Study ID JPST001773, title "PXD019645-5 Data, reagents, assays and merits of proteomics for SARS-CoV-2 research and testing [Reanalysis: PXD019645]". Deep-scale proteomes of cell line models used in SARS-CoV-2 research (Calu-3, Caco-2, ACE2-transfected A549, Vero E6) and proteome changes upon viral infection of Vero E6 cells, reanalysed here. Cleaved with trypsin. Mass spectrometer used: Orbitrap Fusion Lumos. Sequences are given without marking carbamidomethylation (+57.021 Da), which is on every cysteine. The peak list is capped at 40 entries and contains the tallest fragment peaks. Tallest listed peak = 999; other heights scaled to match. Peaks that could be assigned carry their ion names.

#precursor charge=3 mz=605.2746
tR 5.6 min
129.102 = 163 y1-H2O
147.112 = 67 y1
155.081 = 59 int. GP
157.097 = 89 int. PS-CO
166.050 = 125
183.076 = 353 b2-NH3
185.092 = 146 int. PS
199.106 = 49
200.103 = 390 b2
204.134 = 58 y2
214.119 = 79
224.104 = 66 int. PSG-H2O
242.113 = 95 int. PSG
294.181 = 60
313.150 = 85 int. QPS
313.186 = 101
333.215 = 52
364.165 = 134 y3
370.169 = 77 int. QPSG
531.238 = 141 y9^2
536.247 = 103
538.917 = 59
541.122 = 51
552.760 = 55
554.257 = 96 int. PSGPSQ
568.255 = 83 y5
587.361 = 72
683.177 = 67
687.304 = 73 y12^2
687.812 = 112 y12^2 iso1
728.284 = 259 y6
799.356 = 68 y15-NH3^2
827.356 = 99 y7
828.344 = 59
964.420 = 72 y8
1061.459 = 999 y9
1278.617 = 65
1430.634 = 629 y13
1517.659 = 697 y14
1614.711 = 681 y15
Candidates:
1. AQPSGPSQPHVCGFCGK	0.99
Molecular formula: C76H116N24O24S2; Monoisotopic mass: 1812.8036 Da; Mass error: -0.9 ppm; Explained intensity: 85%; Bonds covered: 12 of 16; Precursor neutral mass: 1812.802 Da; Order not fixed by the main ion series: A1-Q2, P6-Q8, G13-F14